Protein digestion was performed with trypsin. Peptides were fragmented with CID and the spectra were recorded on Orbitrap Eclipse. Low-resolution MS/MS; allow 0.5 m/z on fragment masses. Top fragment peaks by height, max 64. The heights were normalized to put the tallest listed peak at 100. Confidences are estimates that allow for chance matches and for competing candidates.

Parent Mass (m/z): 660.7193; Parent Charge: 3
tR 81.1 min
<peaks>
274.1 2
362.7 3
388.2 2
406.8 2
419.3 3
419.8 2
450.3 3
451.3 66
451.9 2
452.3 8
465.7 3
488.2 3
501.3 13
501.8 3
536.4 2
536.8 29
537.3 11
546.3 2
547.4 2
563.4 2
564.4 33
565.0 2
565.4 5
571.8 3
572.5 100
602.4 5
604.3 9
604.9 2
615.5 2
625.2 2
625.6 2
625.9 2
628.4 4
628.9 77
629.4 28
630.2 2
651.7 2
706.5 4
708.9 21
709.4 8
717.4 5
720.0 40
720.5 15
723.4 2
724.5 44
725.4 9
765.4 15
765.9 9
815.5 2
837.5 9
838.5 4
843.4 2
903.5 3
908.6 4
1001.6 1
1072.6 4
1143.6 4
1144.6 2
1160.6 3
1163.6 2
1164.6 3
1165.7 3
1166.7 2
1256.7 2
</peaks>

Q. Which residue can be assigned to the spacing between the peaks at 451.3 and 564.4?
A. Gap 113.1: leucine or isoleucine (L/I), residue mass 113.1.

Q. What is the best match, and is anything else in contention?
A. [+304.2071]-PNVTVDAAALC[+57.0215]LK[+304.2071]
Confidence in the match: almost certain

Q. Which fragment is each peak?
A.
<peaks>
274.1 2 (n/a)
362.7 3 (y3²⁺)
388.2 2 (n/a)
406.8 2 (n/a)
419.3 3 (y4²⁺)
419.8 2 (n/a)
450.3 3 (n/a)
451.3 66 (y1)
451.9 2 (n/a)
452.3 8 (n/a)
465.7 3 (b6²⁺)
488.2 3 (n/a)
501.3 13 (b7²⁺)
501.8 3 (n/a)
536.4 2 (n/a)
536.8 29 (b8²⁺)
537.3 11 (n/a)
546.3 2 (n/a)
547.4 2 (n/a)
563.4 2 (n/a)
564.4 33 (y2)
565.0 2 (n/a)
565.4 5 (n/a)
571.8 3 (n/a)
572.5 100 (b9²⁺)
602.4 5 (n/a)
604.3 9 (n/a)
604.9 2 (n/a)
615.5 2 (n/a)
625.2 2 (n/a)
625.6 2 (n/a)
625.9 2 (n/a)
628.4 4 (n/a)
628.9 77 (b10²⁺)
629.4 28 (n/a)
630.2 2 (n/a)
651.7 2 (n/a)
706.5 4 (y3-H2O)
708.9 21 (b11²⁺)
709.4 8 (n/a)
717.4 5 (n/a)
720.0 40 (n/a)
720.5 15 (n/a)
723.4 2 (n/a)
724.5 44 (y3)
725.4 9 (y3+i)
765.4 15 (b12²⁺)
765.9 9 (n/a)
815.5 2 (b5)
837.5 9 (y4)
838.5 4 (y4+i)
843.4 2 (n/a)
903.5 3 (n/a)
908.6 4 (y5)
1001.6 1 (b7)
1072.6 4 (b8)
1143.6 4 (b9)
1144.6 2 (b9+i)
1160.6 3 (n/a)
1163.6 2 (n/a)
1164.6 3 (n/a)
1165.7 3 (n/a)
1166.7 2 (n/a)
1256.7 2 (b10)
</peaks>

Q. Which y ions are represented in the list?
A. y1, y2, y3, y4 and y5.

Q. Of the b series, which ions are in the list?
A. b5, b6, b7, b8, b9, b10, b11 and b12.